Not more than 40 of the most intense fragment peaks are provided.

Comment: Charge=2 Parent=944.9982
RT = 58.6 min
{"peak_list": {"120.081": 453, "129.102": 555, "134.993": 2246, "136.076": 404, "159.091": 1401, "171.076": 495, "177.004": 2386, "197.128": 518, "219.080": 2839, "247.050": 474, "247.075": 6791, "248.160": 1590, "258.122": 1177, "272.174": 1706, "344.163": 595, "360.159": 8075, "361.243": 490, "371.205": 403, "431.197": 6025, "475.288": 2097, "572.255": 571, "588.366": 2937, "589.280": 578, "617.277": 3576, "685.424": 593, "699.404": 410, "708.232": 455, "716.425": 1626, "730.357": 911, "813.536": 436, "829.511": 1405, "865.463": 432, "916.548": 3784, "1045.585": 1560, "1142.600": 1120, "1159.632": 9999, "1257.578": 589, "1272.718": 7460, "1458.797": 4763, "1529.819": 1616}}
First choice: DMLAWINESLQLNLTK
Assignment confidence: 99%
Modified residues: none
Molecular formula: C84H137N21O26S
Calculated monoisotopic mass: 1887.9764 Da
Mass error: +2.9 ppm
Matched intensity: 86%
From protein: Microtubule-associated protein RP/EB family member 1 (MAPRE1, Q15691)
Location: 19-34
Observed mass: 1887.982 Da
Annotated peaks:
129.102: y1-18
159.091: imm(W)
219.080: a2
247.075: b2
248.160: y2
258.122: AW internal
360.159: b3
361.243: y3
371.205: LAW internal
431.197: b4
475.288: y4
588.366: y5
589.280: a5
617.277: b5
699.404: y6-17
716.425: y6
730.357: b6
829.511: y7
916.548: y8
1045.585: y9
1142.600: y10-17
1159.632: y10
1272.718: y11
1458.797: y12
1529.819: y13

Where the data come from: The sample material stems from Homo sapiens. Fragmentation technique: HCD.